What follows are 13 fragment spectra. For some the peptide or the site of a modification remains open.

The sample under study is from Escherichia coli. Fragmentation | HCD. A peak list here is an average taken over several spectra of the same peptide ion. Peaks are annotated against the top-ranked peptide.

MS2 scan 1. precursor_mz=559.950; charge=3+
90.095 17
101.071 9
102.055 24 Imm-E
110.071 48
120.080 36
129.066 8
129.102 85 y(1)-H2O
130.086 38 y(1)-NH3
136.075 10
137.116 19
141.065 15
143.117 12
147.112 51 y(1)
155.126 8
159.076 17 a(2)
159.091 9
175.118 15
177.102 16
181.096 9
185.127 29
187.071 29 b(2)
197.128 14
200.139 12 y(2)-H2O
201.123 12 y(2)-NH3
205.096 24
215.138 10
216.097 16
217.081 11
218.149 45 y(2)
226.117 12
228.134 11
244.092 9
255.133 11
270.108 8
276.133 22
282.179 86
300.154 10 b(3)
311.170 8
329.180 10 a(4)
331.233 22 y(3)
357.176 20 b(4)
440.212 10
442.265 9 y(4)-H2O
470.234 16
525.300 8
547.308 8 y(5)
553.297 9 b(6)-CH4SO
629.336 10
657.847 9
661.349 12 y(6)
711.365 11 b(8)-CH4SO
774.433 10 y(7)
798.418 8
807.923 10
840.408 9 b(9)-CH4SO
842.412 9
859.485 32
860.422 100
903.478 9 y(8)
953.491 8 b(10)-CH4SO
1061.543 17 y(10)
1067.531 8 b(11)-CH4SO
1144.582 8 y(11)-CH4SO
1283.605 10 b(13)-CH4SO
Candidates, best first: {"GELGIM(ox)GTELNSELAK": "99%"}

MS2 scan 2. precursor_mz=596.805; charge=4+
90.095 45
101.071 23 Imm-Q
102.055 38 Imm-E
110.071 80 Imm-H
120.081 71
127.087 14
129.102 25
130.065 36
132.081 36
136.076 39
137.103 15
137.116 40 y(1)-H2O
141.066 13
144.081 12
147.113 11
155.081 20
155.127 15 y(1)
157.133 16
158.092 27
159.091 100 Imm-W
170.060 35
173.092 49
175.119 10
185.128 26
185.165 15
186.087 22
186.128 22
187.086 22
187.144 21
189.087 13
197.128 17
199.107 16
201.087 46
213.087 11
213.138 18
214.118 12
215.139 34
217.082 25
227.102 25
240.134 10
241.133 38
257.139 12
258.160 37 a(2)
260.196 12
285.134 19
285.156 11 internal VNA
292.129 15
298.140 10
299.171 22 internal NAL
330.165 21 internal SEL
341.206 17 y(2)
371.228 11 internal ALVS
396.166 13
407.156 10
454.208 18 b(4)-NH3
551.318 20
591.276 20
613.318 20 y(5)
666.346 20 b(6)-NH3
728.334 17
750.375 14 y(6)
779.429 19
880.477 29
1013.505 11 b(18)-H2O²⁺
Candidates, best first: {"WVNALVSELNDK(+8)EQHGSQWK(+8)": "60%"}

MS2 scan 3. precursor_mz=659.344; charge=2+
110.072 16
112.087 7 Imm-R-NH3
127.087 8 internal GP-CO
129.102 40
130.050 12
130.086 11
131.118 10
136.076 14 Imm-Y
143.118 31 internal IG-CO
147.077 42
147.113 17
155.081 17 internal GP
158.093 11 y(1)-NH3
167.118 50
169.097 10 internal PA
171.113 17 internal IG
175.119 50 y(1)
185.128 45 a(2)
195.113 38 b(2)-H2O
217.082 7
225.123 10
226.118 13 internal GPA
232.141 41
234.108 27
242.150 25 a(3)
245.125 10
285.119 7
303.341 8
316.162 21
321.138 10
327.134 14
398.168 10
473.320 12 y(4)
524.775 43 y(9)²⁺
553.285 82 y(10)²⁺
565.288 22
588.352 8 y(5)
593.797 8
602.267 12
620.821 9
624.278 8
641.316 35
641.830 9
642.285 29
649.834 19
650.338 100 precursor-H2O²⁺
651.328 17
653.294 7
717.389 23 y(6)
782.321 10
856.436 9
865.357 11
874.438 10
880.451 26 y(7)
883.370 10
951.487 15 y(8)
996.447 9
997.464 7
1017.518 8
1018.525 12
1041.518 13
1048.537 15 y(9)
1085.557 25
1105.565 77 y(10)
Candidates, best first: {"(ac)-GIGPAYEDKVAR": "99%"}

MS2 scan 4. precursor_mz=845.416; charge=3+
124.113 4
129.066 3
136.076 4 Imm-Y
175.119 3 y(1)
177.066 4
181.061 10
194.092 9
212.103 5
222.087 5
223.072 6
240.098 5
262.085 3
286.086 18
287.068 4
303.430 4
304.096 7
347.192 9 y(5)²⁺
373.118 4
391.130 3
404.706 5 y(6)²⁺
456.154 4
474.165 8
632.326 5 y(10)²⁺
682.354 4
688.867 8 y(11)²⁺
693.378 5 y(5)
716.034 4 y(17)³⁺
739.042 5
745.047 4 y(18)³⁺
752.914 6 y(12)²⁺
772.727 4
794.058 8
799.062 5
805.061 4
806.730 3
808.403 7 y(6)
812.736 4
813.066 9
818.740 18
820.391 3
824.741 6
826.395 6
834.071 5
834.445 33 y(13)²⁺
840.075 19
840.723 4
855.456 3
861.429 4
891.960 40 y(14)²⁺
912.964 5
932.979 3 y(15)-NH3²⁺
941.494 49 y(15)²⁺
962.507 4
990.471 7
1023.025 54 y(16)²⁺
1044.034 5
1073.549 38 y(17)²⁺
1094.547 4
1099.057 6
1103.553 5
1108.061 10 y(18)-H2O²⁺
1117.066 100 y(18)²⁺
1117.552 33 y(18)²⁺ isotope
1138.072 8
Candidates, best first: {"(prop)-NMSTYVDYKINLLDDNRFTR": "99%"}

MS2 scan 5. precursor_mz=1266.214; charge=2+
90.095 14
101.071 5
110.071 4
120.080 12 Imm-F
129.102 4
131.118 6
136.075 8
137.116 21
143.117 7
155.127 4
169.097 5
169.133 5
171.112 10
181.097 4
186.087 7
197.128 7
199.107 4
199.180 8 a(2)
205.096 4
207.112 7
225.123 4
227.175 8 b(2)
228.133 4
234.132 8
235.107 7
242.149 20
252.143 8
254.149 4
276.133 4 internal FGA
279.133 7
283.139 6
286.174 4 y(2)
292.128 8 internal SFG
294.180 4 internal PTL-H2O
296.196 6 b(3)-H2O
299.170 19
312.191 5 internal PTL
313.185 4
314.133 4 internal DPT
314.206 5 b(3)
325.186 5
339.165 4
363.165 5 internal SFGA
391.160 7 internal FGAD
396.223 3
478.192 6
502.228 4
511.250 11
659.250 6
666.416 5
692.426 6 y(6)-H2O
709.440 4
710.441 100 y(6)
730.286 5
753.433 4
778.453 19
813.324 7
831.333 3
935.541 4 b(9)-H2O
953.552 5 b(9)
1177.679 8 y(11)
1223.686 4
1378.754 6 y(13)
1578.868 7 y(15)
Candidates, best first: {"ILSFGADK(+8)ISINSPALADPTLITR(+10)": "90%"}

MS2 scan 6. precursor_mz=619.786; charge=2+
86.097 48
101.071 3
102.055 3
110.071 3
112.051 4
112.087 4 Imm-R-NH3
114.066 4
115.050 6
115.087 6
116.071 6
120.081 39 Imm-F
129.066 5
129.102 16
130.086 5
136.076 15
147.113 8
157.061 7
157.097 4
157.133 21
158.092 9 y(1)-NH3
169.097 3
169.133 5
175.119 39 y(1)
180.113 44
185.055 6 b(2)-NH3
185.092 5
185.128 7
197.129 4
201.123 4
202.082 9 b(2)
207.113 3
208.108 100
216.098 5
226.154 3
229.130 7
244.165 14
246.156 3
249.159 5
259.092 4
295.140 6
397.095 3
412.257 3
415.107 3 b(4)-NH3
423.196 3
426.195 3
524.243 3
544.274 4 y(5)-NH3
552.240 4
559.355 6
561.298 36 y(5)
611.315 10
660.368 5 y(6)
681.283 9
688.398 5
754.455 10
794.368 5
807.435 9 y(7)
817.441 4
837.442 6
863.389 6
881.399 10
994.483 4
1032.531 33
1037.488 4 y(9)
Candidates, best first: {"SNN(deam)DFVPSTTR": "95%"}

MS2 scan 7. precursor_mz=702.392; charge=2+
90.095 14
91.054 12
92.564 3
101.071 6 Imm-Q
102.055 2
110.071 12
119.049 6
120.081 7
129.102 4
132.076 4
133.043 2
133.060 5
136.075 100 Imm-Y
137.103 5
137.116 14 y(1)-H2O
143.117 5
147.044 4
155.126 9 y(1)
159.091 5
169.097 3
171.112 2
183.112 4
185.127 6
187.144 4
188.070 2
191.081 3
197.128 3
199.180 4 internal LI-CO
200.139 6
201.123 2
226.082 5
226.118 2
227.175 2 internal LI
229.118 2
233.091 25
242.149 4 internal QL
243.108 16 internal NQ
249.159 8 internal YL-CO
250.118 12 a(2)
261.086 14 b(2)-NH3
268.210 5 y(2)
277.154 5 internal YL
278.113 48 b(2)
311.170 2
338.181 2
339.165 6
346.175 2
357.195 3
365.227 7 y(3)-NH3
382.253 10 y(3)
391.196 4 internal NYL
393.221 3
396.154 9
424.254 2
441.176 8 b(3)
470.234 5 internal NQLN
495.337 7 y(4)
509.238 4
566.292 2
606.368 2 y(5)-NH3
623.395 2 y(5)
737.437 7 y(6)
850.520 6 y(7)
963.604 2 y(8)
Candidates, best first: {"YNYLINQLNIK(+8)": "99%"}

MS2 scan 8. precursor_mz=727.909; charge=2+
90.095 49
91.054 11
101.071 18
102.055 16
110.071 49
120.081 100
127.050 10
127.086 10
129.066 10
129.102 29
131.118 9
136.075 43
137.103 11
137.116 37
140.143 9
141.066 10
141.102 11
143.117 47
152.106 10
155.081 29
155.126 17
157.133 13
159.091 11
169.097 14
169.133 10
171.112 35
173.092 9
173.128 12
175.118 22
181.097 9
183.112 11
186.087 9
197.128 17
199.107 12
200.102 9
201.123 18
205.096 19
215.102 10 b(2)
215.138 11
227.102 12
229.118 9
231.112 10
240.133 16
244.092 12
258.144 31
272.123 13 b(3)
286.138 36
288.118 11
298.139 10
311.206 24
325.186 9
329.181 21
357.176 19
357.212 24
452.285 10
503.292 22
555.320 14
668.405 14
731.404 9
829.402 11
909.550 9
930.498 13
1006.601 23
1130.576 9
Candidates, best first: {"VN(deam)GIAPGAILTDALK(deam)": "60%"}

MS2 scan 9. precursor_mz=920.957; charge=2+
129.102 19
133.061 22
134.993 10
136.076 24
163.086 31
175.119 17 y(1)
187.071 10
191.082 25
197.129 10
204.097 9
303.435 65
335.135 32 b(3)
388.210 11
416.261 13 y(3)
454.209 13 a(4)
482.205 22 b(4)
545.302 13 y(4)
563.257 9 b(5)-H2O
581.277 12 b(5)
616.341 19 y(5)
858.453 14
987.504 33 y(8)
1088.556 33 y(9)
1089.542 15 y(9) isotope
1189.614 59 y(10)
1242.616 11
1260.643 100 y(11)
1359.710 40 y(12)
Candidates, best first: {"GSW(kyn)FVATTEELAELQR": "99%"}

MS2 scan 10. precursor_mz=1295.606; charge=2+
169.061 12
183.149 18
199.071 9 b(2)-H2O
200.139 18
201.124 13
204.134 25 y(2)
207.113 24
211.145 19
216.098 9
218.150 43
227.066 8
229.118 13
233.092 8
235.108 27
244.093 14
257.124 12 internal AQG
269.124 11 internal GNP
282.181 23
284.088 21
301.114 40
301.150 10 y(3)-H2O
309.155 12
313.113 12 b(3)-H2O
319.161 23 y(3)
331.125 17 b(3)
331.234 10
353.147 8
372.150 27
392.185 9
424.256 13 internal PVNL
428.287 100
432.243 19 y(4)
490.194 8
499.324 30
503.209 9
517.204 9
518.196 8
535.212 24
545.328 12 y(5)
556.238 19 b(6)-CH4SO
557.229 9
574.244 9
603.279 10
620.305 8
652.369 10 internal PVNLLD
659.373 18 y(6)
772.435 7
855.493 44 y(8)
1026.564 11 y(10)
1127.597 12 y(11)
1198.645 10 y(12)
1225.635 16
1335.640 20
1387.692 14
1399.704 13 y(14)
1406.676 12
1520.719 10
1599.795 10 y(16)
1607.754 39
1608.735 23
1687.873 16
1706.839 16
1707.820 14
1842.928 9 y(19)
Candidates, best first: {"DTNAM(ox)AQGSVAESNATGNPVNLLDGK": "99%"}

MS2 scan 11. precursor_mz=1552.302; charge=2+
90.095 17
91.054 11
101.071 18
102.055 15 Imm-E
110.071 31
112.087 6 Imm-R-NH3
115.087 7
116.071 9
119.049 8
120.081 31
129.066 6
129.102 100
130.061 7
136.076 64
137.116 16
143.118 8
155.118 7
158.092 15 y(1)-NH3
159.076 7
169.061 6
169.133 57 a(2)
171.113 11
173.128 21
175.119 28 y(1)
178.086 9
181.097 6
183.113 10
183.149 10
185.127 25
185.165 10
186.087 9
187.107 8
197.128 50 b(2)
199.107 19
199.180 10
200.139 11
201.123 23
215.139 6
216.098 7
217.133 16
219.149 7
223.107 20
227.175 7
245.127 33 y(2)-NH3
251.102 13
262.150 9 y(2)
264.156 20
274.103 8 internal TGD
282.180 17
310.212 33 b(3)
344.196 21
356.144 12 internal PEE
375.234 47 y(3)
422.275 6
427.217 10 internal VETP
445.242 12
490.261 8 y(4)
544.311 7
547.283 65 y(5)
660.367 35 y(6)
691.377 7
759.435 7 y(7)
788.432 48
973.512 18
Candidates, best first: {"PVLLEPIM(ox)K(+8)VEVETPEENTGDVIGDLSR": "90%"}

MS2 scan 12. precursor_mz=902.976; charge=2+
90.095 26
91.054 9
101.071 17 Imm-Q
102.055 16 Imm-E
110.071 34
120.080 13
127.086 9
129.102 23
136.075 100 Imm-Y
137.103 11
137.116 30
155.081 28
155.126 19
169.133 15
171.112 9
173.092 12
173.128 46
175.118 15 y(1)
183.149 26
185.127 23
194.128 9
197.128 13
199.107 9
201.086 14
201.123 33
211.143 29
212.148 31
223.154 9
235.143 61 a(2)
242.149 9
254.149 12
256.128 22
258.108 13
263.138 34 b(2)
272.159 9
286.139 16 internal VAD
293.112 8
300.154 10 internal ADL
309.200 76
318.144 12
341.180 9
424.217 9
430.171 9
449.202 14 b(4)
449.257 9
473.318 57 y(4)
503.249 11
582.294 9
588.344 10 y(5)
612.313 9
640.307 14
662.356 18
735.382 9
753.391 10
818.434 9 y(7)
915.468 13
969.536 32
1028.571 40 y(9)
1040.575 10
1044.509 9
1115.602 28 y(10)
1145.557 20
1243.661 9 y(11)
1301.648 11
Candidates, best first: {"YVADLQSPLTEDGKIR": "99%"}

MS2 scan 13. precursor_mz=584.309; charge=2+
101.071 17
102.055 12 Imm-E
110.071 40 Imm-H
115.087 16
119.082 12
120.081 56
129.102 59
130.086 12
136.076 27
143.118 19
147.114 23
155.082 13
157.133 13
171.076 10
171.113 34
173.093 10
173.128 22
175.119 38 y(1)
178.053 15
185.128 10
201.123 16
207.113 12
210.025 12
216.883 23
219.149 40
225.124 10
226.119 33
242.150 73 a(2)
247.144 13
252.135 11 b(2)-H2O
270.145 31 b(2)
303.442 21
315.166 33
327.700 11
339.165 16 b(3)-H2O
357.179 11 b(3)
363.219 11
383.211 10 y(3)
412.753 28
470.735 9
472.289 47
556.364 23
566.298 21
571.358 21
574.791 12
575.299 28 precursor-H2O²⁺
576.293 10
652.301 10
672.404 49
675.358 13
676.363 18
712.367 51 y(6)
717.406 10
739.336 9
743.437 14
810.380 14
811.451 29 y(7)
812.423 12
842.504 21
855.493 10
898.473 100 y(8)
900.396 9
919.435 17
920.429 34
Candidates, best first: {"(ac)-NISVTEVHAR": "99%"}